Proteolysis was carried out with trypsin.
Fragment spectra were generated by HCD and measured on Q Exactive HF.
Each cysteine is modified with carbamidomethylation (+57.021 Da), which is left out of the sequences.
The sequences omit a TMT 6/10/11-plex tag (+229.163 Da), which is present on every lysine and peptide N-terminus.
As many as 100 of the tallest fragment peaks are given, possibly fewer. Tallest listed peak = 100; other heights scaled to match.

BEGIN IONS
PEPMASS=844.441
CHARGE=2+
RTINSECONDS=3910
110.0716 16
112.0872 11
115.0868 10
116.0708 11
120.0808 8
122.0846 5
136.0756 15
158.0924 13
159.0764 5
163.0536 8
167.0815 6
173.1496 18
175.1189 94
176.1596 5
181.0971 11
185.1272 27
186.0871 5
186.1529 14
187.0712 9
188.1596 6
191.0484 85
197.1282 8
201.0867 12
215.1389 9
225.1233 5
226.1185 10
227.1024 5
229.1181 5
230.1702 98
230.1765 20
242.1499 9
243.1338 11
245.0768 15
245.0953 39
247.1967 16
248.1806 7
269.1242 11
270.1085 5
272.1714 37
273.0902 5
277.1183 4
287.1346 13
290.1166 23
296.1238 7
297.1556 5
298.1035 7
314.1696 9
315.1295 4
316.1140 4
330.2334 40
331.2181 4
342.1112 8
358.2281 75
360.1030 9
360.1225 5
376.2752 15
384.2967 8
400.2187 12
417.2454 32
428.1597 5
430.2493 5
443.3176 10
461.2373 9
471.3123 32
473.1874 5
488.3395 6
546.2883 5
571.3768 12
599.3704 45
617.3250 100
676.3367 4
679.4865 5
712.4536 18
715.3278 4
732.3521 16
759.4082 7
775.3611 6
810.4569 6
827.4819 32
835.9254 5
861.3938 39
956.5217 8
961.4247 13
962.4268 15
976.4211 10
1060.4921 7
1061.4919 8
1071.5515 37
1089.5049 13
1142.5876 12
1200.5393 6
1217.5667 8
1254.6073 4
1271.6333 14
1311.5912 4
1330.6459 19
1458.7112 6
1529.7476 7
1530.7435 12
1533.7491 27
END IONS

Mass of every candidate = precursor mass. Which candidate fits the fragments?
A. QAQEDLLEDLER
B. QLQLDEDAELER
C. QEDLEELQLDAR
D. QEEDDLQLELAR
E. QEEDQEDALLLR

QLQLDEDAELER, candidate B. Matched b and y ions by option: 5 for A, 19 for B, 3 for C, 3 for D and 3 for E.

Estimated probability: 99%
Peak identities:
  175.1189 y(1)
  417.2454 y(3)
  546.2883 y(4)
  617.3250 y(5)
  732.3521 y(6)
  861.3938 y(7)
  976.4211 y(8)
  1089.5049 y(9)
  1217.5667 y(10)
  1330.6459 y(11)
  358.2281 b(1)
  471.3123 b(2)
  599.3704 b(3)
  712.4536 b(4)
  827.4819 b(5)
  956.5217 b(6)
  1071.5515 b(7)
  1142.5876 b(8)
  1271.6333 b(9)
  158.0924 y(1)-NH3
  287.1346 y(2)-NH3
  400.2187 y(3)-NH3
  715.3278 y(6)-NH3
  1200.5393 y(10)-NH3
  810.4569 b(5)-NH3
  1254.6073 b(9)-NH3
  330.2334 a(1)
  443.3176 a(2)
  571.3768 a(3)
  835.9254 p-NH3^2+
  159.0764 int. DA-CO
  187.0712 int. DA
  201.0867 int. AE
  215.1389 int. EL-CO
  225.1233 int. EL-H2O
  229.1181 int. LD
  242.1499 int. LQ
  243.1338 int. EL
  245.0768 int. DE
  298.1035 int. EDA-H2O
  314.1696 int. AEL
  316.1140 int. EDA
  360.1030 int. DED
  473.1874 int. LDED
  112.0872 imm. R-NH3
  230.1702 whole tag